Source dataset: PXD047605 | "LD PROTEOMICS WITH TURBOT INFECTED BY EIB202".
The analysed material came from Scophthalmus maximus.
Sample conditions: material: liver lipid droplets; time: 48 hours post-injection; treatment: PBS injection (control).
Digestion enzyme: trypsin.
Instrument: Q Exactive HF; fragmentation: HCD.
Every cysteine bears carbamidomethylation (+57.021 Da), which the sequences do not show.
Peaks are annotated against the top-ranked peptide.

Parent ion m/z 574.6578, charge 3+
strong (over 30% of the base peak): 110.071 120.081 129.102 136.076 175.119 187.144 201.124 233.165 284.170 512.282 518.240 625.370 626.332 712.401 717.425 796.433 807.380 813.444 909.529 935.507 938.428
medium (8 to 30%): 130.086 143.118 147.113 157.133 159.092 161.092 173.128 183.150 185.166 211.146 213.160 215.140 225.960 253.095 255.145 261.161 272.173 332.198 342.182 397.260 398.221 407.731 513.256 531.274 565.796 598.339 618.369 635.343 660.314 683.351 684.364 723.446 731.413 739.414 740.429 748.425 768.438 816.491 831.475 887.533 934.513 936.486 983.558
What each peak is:
* 147.113 = y1
* 284.170 = y2
* 397.260 = y3
* 512.282 = y4
* 625.370 = y5
* 712.401 = y6
* 813.444 = y7
* 983.558 = y9
* 731.413 = y13++
* 261.161 = b2
* 398.221 = b3
* 626.332 = b5
* 739.414 = b6
* 796.433 = b7
* 909.529 = b8
* 129.102 = y1-H2O
* 130.086 = y1-NH3
* 233.165 = a2
* 598.339 = a5
* 768.438 = a7
* 173.128 = internal SI-CO
* 187.144 = internal LT-CO
* 201.124 = internal SI
* 215.140 = internal LT
* 253.095 = internal HD
* 110.071 = imm. H
* 120.081 = imm. F
Candidate: IFHDLLGLTSIDLHK (99%)
Modifications: none; Formula: C80H128N20O22; Theoretical neutral mass: 1720.9512 Da; Explained intensity: 55%; Cleavages seen: 12 of 14; Residues the ladder does not order: I1-F2, D4-L5